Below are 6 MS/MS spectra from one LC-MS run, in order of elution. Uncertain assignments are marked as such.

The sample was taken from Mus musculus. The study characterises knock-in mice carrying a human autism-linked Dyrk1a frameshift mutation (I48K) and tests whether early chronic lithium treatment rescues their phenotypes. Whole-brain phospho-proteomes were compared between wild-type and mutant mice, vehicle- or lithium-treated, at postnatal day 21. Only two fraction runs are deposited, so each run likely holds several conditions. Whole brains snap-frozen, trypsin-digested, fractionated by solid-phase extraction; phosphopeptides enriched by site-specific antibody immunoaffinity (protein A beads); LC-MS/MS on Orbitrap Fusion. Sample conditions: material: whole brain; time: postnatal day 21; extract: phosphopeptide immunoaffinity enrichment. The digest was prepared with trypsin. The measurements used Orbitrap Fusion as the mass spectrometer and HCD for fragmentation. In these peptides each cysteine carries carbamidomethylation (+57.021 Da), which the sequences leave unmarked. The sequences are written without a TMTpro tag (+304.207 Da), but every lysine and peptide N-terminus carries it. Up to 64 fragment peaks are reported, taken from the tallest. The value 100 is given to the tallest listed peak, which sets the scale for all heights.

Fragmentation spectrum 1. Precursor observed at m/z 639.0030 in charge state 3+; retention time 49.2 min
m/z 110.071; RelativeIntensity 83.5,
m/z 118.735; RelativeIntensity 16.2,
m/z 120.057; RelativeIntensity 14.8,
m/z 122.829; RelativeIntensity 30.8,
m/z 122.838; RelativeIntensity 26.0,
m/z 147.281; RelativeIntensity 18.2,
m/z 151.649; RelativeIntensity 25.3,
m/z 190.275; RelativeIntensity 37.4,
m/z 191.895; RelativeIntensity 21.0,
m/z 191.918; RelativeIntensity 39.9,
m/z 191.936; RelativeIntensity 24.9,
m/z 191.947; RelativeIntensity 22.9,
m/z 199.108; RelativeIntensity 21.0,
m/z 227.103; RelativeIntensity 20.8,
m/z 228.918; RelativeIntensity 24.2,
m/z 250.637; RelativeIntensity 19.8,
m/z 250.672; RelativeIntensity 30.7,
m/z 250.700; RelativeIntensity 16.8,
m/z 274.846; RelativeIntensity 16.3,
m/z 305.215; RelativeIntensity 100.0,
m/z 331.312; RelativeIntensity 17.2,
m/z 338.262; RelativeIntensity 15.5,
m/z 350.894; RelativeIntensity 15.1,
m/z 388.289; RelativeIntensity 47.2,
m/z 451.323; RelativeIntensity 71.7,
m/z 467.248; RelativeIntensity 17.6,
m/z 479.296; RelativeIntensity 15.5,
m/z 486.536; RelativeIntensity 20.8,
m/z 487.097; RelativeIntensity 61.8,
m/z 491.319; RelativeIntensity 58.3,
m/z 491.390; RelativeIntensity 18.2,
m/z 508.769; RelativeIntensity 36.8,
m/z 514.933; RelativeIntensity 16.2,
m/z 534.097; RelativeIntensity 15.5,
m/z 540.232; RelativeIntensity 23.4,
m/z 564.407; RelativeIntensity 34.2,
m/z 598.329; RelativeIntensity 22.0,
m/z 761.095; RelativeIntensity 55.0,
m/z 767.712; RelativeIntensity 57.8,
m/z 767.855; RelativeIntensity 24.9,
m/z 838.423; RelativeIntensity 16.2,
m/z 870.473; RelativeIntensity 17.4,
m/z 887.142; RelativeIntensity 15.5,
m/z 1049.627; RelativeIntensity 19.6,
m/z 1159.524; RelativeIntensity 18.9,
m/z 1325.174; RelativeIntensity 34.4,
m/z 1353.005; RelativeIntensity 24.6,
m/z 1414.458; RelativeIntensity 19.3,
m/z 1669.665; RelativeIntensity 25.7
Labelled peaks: none
Best hit: unidentified

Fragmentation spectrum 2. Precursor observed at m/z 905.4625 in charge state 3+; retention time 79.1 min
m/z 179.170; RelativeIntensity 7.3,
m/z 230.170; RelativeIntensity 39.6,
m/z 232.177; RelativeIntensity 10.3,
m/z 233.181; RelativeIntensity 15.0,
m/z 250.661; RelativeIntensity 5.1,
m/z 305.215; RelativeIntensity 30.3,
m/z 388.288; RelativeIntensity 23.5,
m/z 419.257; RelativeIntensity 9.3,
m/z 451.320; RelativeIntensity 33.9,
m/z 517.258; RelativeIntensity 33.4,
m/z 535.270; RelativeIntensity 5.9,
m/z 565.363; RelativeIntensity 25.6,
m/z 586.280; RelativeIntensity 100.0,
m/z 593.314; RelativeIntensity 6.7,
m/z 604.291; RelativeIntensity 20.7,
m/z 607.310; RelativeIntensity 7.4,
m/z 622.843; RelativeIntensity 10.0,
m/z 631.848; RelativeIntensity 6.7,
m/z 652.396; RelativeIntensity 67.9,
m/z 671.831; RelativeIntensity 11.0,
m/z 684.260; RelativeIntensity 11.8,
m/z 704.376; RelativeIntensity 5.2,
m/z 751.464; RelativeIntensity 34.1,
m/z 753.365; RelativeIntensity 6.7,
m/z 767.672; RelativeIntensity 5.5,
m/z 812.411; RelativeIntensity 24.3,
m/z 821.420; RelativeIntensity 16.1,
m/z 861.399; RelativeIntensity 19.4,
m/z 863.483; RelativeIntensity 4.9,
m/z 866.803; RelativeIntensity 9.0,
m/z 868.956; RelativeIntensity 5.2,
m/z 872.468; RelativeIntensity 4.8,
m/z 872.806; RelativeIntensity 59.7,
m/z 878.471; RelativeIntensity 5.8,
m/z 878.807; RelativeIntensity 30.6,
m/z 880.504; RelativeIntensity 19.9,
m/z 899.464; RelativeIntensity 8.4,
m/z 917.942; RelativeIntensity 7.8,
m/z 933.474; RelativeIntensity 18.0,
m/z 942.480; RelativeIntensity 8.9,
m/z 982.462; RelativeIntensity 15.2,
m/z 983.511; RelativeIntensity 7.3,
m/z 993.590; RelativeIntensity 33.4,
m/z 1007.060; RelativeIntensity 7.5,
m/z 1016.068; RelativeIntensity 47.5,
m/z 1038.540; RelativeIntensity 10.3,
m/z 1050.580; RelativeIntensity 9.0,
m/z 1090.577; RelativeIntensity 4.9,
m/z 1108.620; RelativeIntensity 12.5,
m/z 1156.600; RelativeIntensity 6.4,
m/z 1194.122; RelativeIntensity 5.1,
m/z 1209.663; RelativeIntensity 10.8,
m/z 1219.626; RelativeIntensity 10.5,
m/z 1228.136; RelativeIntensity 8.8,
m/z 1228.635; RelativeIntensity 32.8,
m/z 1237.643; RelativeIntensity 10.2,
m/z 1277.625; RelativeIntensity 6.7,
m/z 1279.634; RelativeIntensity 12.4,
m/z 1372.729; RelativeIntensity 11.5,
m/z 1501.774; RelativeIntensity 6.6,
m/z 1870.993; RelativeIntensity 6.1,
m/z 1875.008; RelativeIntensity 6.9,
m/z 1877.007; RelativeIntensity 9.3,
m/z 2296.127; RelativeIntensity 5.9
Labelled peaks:
| m/z | ion |
|---|---|
| 305.215 | intact tag |
| 419.257 | b1 |
| 451.320 | y1 |
| 565.363 | y2 |
| 652.396 | y3 |
| 899.464 | prec-18(3+) |
| 1501.774 | y10 |
| 2296.127 | y17 |
Best hit: NCTDPAIHEFPTDLFSNK, 75%; alternatively something unlisted, 25%

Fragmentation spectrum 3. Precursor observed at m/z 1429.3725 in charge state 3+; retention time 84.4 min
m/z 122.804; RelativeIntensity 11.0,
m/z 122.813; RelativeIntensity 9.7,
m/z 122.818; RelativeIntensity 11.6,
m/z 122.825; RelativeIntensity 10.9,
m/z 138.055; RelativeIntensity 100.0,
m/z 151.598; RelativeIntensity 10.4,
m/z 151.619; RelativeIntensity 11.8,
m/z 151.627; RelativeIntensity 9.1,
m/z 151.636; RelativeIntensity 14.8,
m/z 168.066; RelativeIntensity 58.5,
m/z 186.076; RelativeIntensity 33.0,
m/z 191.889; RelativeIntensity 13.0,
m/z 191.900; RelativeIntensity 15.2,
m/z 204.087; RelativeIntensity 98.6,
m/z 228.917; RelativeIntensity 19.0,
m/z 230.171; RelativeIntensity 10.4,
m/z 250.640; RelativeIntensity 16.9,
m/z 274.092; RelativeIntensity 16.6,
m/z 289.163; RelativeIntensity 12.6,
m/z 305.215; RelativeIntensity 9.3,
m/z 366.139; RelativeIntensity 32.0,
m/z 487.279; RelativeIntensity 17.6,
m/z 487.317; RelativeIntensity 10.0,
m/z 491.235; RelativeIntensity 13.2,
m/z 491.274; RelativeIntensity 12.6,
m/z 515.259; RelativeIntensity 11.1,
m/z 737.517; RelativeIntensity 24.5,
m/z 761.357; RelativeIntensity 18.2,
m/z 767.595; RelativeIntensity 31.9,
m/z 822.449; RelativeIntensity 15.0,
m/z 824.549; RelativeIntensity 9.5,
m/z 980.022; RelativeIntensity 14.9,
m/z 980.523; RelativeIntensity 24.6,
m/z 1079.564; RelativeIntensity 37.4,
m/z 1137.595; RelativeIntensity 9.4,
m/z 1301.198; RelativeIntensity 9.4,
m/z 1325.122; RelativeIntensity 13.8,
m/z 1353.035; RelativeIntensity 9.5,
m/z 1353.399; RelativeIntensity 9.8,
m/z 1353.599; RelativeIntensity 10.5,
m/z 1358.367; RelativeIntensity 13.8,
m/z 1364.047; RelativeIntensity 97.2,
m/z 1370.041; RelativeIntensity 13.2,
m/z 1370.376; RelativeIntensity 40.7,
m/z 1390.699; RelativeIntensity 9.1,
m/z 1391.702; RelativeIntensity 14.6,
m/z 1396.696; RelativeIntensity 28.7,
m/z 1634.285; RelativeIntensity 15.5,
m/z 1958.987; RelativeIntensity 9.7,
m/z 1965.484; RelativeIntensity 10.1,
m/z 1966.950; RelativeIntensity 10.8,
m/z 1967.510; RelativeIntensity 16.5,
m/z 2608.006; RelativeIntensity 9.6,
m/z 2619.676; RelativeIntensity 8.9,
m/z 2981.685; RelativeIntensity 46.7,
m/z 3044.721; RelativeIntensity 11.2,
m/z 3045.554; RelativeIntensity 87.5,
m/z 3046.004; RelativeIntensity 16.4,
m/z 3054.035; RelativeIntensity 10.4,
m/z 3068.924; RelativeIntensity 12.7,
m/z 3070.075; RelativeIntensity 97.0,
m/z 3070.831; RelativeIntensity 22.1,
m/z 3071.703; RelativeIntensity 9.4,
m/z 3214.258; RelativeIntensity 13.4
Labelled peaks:
| m/z | ion |
|---|---|
| 289.163 | y2 |
| 305.215 | intact tag |
| 515.259 | y4 |
| 737.517 | b1 |
| 822.449 | y7 |
| 824.549 | b2 |
| 980.022 | y17(2+) |
| 980.523 | y17(2+)+i |
| 1079.564 | y19(2+) |
| 1396.696 | prec-98(3+) |
Best hit: KSPS[Phospho]S[Phospho]ESEAENVDAQPQSTVRPEEIPPIPENR, 20%; alternatively KSPS[Phospho]SES[Phospho]EAENVDAQPQSTVRPEEIPPIPENR, 20%; alternatively KSPSS[Phospho]ES[Phospho]EAENVDAQPQSTVRPEEIPPIPENR, 10%; alternatively something unlisted, 50%
Positional isomers that this scan does not fully resolve.

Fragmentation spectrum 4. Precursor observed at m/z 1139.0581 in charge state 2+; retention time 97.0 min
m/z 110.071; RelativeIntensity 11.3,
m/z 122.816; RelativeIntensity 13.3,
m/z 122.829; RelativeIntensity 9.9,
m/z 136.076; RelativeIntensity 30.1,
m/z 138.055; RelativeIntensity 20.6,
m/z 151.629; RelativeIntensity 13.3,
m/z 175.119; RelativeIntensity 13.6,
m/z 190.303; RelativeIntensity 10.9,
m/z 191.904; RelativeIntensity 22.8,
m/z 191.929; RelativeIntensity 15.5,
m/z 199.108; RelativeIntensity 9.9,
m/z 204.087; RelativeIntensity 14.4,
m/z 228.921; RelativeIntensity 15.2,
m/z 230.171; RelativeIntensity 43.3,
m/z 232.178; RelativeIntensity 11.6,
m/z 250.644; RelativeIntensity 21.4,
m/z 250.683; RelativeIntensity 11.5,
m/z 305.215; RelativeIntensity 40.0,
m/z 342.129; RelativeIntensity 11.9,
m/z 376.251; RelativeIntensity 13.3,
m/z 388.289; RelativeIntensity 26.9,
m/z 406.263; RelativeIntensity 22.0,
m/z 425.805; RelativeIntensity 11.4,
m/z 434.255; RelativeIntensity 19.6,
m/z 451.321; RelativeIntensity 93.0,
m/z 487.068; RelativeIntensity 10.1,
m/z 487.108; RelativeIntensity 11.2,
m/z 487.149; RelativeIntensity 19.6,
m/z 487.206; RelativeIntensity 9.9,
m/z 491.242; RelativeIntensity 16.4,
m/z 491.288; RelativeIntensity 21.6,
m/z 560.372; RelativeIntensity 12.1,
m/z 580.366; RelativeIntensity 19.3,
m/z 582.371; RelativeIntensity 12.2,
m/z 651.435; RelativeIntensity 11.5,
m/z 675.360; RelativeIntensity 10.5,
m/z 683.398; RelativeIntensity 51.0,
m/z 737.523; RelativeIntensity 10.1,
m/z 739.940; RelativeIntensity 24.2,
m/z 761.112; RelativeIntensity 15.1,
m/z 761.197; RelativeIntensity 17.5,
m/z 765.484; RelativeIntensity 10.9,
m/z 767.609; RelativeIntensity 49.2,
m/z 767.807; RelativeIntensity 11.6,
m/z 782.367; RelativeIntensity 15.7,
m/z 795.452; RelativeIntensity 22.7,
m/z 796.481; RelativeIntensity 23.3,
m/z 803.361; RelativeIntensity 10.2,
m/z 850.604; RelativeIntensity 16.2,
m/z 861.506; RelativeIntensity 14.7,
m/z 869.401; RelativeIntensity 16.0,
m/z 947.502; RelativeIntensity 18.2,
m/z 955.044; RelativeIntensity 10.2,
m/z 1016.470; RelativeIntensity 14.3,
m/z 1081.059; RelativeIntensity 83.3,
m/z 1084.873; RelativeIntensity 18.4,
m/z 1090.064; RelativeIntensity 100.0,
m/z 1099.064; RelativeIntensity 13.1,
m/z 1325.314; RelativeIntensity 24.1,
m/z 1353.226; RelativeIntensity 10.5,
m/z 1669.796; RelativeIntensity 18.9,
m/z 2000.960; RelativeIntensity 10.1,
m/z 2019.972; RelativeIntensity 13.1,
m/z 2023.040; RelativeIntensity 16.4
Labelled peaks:
| m/z | ion |
|---|---|
| 305.215 | intact tag |
| 406.263 | a1 |
| 434.255 | b1 |
| 451.321 | y1 |
| 651.435 | y3 |
| 765.484 | y4 |
| 782.367 | b4 |
| 869.401 | b5 |
| 1016.470 | b6 |
| 1090.064 | prec-98(2+) |
Best hit: ETSCSFSS[Phospho]LENTVK, 45%; alternatively ETSCSFS[Phospho]SLENTVK, 35%; alternatively something unlisted, 20%
Positional isomers that this scan does not fully resolve.

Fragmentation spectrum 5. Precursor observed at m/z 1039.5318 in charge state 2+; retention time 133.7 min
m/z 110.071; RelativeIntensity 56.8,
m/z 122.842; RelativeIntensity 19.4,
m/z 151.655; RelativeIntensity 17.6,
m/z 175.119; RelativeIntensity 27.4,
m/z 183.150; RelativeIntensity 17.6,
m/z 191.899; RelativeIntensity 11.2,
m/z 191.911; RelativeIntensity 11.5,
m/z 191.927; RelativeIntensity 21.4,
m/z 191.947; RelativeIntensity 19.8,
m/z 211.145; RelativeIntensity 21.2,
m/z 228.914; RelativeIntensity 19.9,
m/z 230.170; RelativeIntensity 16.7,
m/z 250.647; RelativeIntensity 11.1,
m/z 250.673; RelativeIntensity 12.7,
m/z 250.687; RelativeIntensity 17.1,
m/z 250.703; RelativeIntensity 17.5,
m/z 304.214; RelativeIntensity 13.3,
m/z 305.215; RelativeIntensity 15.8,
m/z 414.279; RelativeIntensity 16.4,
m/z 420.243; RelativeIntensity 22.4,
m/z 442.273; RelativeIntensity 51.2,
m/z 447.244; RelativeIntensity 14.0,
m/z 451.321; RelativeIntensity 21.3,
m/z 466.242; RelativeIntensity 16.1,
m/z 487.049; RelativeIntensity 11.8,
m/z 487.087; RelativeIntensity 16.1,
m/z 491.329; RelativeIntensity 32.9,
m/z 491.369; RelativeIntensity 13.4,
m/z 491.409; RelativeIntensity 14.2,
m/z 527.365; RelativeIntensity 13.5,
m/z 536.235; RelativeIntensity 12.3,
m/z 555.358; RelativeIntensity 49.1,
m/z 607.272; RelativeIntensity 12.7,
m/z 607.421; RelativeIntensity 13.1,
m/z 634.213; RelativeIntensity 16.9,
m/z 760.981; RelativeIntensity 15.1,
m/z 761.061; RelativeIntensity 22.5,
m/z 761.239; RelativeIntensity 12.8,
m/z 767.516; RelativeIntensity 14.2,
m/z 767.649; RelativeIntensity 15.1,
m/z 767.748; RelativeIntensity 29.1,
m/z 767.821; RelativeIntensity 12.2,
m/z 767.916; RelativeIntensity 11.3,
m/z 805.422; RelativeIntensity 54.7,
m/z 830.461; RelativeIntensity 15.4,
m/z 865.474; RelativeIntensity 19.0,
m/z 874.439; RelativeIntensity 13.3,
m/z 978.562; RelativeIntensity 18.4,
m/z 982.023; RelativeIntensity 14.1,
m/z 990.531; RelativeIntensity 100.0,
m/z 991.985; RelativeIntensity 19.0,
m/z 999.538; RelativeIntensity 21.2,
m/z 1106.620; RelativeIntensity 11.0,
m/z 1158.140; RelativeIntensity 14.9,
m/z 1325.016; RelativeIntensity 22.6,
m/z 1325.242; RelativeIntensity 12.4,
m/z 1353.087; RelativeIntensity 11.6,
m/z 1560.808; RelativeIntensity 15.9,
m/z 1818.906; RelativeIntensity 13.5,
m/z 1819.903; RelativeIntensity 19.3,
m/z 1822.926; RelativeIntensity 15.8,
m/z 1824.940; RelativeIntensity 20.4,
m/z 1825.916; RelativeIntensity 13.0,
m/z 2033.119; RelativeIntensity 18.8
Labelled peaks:
| m/z | ion |
|---|---|
| 175.119 | y1 |
| 305.215 | intact tag |
| 420.243 | b1 |
| 466.242 | y3 |
| 805.422 | y6 |
| 865.474 | b5 |
| 874.439 | y7-98 |
| 978.562 | b6 |
| 990.531 | prec-98(2+) |
| 1106.620 | b7 |
| 1560.808 | y13-98 |
Best hit: DFLNALQS[Phospho]PIEYQR, 60%; alternatively something unlisted, 40%

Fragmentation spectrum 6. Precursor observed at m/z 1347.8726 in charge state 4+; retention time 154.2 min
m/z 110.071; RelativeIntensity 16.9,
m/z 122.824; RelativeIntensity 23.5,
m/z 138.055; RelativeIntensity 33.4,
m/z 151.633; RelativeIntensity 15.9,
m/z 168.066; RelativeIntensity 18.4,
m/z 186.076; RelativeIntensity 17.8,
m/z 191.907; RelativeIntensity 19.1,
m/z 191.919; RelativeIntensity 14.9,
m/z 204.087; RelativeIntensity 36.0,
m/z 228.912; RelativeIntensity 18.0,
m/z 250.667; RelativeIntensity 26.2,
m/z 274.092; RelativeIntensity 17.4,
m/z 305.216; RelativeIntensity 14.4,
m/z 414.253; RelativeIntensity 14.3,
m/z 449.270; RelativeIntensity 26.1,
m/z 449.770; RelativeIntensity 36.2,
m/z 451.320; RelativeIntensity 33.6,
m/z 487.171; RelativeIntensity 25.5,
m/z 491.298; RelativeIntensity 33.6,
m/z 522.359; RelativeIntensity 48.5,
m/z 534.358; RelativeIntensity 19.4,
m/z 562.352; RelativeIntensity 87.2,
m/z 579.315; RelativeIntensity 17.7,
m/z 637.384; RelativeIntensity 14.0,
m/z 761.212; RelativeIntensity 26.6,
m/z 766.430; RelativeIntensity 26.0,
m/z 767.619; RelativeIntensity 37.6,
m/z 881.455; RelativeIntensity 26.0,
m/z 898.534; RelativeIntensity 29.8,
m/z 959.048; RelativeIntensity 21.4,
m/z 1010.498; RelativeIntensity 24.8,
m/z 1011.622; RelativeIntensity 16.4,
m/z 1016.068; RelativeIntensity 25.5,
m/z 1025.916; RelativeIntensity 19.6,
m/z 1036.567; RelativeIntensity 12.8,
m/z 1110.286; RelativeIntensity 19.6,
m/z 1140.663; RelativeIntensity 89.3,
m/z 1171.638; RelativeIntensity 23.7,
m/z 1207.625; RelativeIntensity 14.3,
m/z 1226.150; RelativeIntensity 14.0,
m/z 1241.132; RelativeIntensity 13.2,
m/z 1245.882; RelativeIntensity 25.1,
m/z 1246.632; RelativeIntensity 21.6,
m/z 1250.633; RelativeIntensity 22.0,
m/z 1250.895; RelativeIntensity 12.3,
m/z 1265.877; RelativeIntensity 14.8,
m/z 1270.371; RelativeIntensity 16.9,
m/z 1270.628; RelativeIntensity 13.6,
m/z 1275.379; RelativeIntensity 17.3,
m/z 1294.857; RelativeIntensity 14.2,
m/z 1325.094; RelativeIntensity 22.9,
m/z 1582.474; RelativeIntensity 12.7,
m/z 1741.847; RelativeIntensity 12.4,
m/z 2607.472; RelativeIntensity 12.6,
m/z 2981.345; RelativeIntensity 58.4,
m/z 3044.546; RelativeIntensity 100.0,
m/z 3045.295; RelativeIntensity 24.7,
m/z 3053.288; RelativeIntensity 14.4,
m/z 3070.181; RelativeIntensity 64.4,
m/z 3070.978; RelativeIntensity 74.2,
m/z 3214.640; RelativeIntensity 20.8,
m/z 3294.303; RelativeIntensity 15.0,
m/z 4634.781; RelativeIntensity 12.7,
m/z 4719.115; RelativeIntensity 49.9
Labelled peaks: none
Best hit: unassigned